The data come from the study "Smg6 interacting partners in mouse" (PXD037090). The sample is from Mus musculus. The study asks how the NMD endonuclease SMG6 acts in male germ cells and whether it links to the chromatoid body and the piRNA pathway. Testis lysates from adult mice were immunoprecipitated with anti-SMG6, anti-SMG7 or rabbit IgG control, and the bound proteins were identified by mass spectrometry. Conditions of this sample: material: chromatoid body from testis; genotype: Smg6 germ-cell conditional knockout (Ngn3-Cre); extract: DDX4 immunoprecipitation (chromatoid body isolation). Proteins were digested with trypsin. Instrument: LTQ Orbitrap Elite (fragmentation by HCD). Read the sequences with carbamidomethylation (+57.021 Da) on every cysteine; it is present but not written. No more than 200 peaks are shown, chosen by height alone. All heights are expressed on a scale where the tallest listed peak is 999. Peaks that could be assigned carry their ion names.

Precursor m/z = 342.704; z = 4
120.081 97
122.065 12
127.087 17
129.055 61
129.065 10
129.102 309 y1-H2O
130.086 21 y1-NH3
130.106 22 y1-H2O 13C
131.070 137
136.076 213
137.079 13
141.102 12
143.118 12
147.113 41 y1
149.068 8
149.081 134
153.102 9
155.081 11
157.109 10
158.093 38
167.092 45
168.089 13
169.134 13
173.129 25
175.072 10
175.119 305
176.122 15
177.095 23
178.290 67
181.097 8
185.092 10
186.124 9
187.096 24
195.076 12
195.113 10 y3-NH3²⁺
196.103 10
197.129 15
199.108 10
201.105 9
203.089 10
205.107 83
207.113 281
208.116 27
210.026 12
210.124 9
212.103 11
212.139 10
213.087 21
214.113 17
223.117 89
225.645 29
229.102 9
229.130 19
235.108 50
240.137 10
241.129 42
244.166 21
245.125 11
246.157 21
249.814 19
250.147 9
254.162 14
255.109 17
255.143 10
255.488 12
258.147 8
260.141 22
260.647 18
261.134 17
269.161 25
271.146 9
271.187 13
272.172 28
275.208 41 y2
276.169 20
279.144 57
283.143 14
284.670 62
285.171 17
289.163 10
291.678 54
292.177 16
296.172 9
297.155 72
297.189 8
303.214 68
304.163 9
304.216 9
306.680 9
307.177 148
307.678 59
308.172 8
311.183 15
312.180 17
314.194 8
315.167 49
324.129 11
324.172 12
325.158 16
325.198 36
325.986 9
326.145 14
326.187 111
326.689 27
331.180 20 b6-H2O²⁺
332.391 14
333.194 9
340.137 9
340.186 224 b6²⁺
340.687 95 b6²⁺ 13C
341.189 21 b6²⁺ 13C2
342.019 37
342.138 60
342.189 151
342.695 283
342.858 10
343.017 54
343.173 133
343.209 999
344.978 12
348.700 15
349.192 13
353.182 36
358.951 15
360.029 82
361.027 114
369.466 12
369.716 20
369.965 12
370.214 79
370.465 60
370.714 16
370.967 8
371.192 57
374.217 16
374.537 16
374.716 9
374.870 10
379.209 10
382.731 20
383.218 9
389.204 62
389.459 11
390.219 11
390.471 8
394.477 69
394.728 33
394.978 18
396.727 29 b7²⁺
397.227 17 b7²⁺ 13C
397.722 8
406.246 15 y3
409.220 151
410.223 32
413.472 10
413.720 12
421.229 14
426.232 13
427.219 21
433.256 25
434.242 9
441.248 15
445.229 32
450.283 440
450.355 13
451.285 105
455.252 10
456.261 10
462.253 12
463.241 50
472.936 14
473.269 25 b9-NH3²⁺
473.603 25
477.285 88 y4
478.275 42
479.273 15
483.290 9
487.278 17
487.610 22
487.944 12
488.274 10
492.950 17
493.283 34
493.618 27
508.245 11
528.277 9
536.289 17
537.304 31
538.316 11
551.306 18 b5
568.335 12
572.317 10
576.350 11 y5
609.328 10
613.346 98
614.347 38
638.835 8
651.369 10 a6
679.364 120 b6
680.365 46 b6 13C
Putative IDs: {"HRVTGQIVAMKK": "fairly high"}
Modifications: none
Formula: C59H106N20O15S
Theoretical neutral mass: 1366.7867 Da
Explained intensity: 14%
From protein: Cyclin-dependent kinase 1 (Cdk1, P11440)
Position in protein: 23-34
Precursor neutral mass: 1366.787 Da
Order not shown by the fragments: H1-G5